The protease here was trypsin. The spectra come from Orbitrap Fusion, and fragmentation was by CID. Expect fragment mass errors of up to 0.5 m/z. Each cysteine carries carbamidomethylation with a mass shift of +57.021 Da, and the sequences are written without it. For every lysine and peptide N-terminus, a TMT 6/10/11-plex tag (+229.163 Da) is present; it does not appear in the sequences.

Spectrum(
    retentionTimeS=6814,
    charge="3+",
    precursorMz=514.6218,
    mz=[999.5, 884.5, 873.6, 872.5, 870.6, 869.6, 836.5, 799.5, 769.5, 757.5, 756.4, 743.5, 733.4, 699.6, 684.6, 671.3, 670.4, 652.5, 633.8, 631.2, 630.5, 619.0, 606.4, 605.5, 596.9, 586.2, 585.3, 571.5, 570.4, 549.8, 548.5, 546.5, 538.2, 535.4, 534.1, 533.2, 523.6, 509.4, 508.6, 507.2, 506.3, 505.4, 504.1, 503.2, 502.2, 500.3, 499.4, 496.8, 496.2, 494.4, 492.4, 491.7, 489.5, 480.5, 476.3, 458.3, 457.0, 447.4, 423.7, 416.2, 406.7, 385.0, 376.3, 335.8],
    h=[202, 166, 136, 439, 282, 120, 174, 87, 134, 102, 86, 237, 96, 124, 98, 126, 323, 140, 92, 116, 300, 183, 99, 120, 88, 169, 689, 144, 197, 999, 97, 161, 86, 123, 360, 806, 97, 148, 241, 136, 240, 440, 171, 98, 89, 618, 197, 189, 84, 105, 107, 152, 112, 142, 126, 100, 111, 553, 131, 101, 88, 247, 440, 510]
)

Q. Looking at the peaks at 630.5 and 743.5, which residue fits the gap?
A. Gap 113.0: leucine or isoleucine (L/I), residue mass 113.1.

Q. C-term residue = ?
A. Arginine, symbol R.

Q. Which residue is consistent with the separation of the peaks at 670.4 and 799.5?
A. Spacing 129.1 -> glutamate (E), residue mass 129.0.

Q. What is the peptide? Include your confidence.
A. VGLMLEHGGLMR
Assignment confidence: 0.99
Close rivals: none in contention

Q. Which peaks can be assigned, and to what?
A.
335.8,y6++
457.0,y8++
476.3,y4
499.4,b3
505.4,b7++
533.2,y5
534.1,y5 M+1
619.0,b10++
630.5,b4
670.4,y6
671.3,y6 M+1
684.6,b11++
743.5,b5
799.5,y7
872.5,b6
873.6,b6 M+1

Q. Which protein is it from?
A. Coiled-coil domain-containing protein 85C (CCDC85C, A6NKD9), residues 43 to 54.

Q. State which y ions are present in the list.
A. y4, y5, y6, y7 and y8.

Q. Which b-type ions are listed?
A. b3, b4, b5, b6, b7, b10 and b11.

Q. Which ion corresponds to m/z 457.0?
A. m/z 457.0 is assigned as y8++, that is, the last 8 residues (LEHGGLMR), charge 2+.